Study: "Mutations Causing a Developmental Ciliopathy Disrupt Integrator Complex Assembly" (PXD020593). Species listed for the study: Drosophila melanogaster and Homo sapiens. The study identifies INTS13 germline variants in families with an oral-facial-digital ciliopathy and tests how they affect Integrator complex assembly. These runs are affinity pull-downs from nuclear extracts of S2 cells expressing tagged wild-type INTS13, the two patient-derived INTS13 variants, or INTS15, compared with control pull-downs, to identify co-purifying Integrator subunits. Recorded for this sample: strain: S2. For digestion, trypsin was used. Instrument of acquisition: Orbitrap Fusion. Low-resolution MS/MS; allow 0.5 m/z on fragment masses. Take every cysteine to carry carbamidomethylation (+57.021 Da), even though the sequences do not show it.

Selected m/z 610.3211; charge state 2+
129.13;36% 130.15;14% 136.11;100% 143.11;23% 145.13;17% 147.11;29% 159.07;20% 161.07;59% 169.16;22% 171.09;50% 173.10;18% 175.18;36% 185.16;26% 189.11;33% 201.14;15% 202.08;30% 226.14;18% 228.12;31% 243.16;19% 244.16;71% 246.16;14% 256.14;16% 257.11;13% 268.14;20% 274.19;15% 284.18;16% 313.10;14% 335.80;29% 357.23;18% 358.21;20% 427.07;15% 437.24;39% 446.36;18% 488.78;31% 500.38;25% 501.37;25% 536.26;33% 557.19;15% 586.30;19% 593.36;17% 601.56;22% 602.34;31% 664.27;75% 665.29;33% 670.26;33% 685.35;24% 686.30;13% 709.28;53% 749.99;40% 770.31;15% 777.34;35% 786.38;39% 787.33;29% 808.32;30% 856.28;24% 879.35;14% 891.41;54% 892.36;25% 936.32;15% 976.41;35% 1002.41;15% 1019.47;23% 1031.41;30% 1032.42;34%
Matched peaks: 147.11: y1 +K, 244.16: y2 +P, 357.23: y3 +L, 586.30: y5 +QT, 685.35: y6 +V, 786.38: y7 +T, 1031.41: y10 +GGM, 189.11: b2 +TS, 246.16: b3 +G, 976.41: b10, 129.13: y1-H2O, 226.14: y2-H2O, 171.09: b2-H2O, 228.12: b3-H2O, 161.07: a2, 601.56: parent-H2O(2+), 686.30: y6 M+1
What it could be:
- TSGGMTVQTLPK, 0.99
Calculated mass: 1218.6278 Da
Bond coverage: 8 of 11
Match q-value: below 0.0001
Protein's organism: Drosophila melanogaster
Neutral mass: 1218.628 Da